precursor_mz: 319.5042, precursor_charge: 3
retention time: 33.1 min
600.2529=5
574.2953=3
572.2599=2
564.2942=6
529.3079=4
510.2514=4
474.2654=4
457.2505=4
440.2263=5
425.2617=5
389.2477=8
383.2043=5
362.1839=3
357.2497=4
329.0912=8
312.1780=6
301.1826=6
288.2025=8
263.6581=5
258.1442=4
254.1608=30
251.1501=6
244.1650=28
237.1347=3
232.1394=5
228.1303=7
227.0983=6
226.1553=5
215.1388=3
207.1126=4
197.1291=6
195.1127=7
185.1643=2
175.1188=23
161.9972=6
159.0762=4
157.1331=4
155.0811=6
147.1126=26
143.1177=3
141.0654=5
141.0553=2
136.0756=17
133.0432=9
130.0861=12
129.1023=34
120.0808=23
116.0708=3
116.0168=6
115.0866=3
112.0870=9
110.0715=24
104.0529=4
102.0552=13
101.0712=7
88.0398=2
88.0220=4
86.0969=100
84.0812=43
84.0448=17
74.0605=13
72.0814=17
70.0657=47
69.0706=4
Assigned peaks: y1 +K at 147.11; y1(2+) at 74.06; y2 +P at 244.17; y3 +L at 357.25; y5 +GC(cam) at 574.30; b2 +RP at 254.16; b3 +E at 383.20; b4 +G at 440.23; b5 +C(cam) at 600.25; y1-H2O at 129.10; y1-NH3 at 130.09; y2-H2O at 226.16; b2-NH3 at 237.13; a5 at 572.26; immonium P at 70.07; immonium E-H2O at 84.04; immonium K-NH3 at 84.08; immonium L/I at 86.10; immonium E at 102.06; immonium R-NH3 at 112.09; immonium C(cam) at 133.04
Matches:
* RPEGC(cam)LPK 0.99
Mods: carbamidomethylation on C5; Formula: C40H69N13O12S; Precursor error: -0.2 ppm; Bond coverage: 6 of 7; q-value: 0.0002; Observed mass: 955.491 Da

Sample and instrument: Sample source (organism): Mus musculus. Cleaved with trypsin. The fragmentation method was HCD, and the measurements were made on Q Exactive Plus.